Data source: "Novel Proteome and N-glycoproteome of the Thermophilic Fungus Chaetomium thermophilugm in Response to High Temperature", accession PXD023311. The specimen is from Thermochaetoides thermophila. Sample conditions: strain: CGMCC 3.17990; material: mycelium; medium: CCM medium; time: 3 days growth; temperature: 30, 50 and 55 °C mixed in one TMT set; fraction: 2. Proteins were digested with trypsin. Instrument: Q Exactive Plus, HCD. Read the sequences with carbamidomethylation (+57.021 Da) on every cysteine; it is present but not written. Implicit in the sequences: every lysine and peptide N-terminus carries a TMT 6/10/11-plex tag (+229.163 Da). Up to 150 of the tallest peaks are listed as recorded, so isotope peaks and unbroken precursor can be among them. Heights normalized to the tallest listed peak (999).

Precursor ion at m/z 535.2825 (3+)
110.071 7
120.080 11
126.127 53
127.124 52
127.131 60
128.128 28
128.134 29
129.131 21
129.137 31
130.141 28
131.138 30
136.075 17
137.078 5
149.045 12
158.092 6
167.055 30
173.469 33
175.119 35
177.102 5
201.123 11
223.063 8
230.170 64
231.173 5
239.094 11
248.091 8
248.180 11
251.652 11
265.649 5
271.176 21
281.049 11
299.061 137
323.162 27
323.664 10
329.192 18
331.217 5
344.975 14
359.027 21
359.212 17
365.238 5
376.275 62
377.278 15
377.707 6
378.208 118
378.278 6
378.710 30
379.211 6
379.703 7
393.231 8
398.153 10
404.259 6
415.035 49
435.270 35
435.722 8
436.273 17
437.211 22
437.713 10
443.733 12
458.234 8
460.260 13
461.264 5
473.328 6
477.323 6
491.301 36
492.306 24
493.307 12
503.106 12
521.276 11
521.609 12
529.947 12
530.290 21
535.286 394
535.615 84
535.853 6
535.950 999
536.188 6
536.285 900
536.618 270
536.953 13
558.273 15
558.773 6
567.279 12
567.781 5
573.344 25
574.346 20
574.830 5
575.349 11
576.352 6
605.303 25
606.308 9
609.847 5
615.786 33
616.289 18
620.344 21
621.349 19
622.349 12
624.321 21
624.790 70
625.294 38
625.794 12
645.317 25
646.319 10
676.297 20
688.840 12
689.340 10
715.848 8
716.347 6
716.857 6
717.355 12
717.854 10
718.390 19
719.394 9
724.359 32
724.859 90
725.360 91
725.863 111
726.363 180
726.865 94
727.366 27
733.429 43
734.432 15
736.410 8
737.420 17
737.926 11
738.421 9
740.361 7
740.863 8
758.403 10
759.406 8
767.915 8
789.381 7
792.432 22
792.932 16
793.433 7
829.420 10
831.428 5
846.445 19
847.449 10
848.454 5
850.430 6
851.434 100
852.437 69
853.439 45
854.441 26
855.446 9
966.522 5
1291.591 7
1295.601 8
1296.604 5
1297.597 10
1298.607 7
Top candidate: YHN[+0.9840]IQIFEGPR (highly likely, 90%)
Modifications: deamidation on N3; Precursor error: -6.3 ppm; Bonds covered: 9 of 10; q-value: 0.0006; From protein: Septin-like protein (CTHT_0032480, G0S572); Position in protein: 376-386; Species: Chaetomium thermophilum; Observed mass: 1602.826 Da
Explained peaks:
535.286  precursor^3
230.170  intact tag
127.131  reporter ion
126.127  reporter ion
127.124  reporter ion
175.119  y1
129.137  reporter ion
131.138  reporter ion
128.134  reporter ion
130.141  reporter ion
128.128  reporter ion
323.162  b3^2
645.317  b3
605.303  y5
129.131  reporter ion
530.290  b2
718.390  y6
846.445  y7
329.192  y3
136.075  Y immonium
443.733  b5^2
120.080  F immonium
758.403  b4
323.664  b3^2 iso1
847.449  y7 iso1
646.319  b3 iso1
829.420  y7-NH3
606.308  y5 iso1
719.394  y6 iso1
393.231  b1
759.406  b4 iso1
458.234  y4
110.071  H immonium
379.703  b4^2
158.092  y1-NH3
265.649  b2^2
365.238  a1
231.173  intact tag iso1
848.454  y7 iso2